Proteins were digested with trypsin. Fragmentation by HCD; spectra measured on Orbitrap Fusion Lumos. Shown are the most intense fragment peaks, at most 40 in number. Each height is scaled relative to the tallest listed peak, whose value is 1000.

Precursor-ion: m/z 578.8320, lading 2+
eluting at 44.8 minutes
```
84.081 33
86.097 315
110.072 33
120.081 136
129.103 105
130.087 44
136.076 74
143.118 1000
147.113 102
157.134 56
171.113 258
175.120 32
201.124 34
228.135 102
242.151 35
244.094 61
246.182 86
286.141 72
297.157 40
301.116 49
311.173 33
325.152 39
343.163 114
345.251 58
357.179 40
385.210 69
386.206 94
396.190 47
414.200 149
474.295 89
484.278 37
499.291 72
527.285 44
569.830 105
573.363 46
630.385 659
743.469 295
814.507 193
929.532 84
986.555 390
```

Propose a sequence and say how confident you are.
GLGDAIGVEVVK, 99%

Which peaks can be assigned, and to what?
147.113 [y1+], 246.182 [y2+], 345.251 [y3+], 474.295 [y4+], 573.363 [y5+], 630.385 [y6+], 743.469 [y7+], 814.507 [y8+], 929.532 [y9+], 986.555 [y10+], 171.113 [b2+], 228.135 [b3+], 343.163 [b4+], 414.200 [b5+], 527.285 [b6+], 129.103 [y1-H2O+], 130.087 [y1-NH3+], 325.152 [b4-H2O+], 396.190 [b5-H2O+], 143.118 [a2+], 386.206 [a5+], 499.291 [a6+], 569.830 [p-H2O++], 242.151 [internal AIG], 244.094 [internal GDA], 286.141 [internal LGD], 357.179 [internal LGDA], 385.210 [internal GVEV], 84.081 [Imm-K-NH3], 86.097 [Imm-L/I]

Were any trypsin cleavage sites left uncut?
Missed cleavages: none.

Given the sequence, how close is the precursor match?
A theoretical m/z of 578.8322 puts the error at -0.4 ppm.